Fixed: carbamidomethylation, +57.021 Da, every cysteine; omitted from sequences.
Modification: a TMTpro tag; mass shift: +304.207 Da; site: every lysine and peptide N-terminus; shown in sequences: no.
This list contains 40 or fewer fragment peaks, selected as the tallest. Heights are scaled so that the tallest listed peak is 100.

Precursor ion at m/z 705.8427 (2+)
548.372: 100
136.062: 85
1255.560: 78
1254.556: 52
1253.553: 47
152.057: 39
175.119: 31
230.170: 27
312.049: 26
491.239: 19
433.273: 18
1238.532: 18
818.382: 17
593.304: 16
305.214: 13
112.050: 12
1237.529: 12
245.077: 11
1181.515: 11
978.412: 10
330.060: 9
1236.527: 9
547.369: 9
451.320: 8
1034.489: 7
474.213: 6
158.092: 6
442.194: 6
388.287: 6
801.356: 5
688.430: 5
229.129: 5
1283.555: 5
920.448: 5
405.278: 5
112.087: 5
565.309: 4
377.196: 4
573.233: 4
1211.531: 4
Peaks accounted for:
112.087: imm R-NH3
158.092: y1-NH3+
175.119: y1+
229.129: y2-NH3+
305.214: cleaved tag
377.196: y3+
405.278: a1+
433.273: b1+
442.194: int(PTEN)
474.213: y4-NH3+
491.239: y4+
565.309: a2+
573.233: int(PTENM)
593.304: b2+
801.356: y7-NH3+
818.382: y7+
920.448: b5+
978.412: y8+
1034.489: b6+
Rank 1: QCPTENMAR - 99%
Modified residues: only the fixed ones
Elemental formula: C50[13C]7H96N16[15N]2O19S2
Explained intensity: 24%
Bond coverage: 5 of 8
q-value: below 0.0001
Protein's organism: Homo sapiens
Precursor neutral mass: 1409.671 Da
Order taken from the database: P3-E5, M7-A8

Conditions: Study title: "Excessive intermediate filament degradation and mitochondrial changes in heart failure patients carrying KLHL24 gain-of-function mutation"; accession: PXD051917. The sample analysed here came from Homo sapiens. Digestion was done with trypsin. Acquisition details: instrument Orbitrap Exploris 480, fragmentation HCD.